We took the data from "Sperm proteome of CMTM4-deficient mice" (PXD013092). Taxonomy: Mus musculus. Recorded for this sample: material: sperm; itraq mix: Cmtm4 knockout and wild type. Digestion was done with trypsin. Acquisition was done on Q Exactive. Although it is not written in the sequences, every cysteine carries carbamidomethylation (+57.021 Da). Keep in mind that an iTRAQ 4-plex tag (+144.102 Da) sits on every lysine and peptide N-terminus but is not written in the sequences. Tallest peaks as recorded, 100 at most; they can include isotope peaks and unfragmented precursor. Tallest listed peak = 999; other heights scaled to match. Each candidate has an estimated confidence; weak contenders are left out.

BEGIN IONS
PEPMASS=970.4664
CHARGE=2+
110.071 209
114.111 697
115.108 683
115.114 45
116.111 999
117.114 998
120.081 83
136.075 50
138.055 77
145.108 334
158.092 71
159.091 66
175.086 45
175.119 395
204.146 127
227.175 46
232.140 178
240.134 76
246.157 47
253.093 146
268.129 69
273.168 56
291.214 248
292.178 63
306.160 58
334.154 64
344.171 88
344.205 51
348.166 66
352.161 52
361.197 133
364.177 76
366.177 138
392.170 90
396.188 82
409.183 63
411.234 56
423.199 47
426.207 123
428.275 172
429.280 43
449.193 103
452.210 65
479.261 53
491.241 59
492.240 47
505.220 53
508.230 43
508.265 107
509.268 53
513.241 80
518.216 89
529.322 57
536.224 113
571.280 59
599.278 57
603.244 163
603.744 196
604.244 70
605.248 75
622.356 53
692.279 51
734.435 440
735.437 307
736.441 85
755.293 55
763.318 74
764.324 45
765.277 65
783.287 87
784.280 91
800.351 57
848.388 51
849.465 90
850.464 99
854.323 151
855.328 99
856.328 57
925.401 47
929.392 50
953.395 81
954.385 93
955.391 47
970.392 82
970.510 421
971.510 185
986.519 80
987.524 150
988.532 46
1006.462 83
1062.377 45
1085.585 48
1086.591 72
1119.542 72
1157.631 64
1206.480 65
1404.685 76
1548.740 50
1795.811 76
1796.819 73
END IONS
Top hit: FCFSNEFSTFTHK
Assignment confidence: probable
Next best: n/a
Modified residues: only the fixed ones; Formula: C84[13C]6H126N20[15N]2O24S; Backbone bonds with an ion: 8 of 12; Protein match: Transmembrane emp24 domain-containing protein 7 (Tmed7, D3YZZ5); Residues: 108-120; Species: Mus musculus
Identified fragments: 110.071 -> imm H | 114.111 -> reporter | 115.108 -> reporter | 115.114 -> reporter | 116.111 -> reporter | 117.114 -> reporter | 120.081 -> imm F | 145.108 -> intact tag | 291.214 -> y1 | 292.178 -> b1 | 428.275 -> y2 | 429.280 -> y2 iso1 | 452.210 -> b2 | 529.322 -> y3 | 571.280 -> a3 | 599.278 -> b3 | 800.351 -> b5 | 929.392 -> b6
Further peaks fit a co-eluting peptide: SCGSSCAVHDLIFWR/2 at m/z 969.96, with 175.119 -> y1 | 361.197 -> y2 | 392.170 -> b2 | 449.193 -> b3 | 508.265 -> y3 | 536.224 -> b4 | 734.435 -> y5 | 783.287 -> b6 | 849.465 -> y6 | 854.323 -> b7 | 953.395 -> b8 | 986.519 -> y7 | 1085.585 -> y8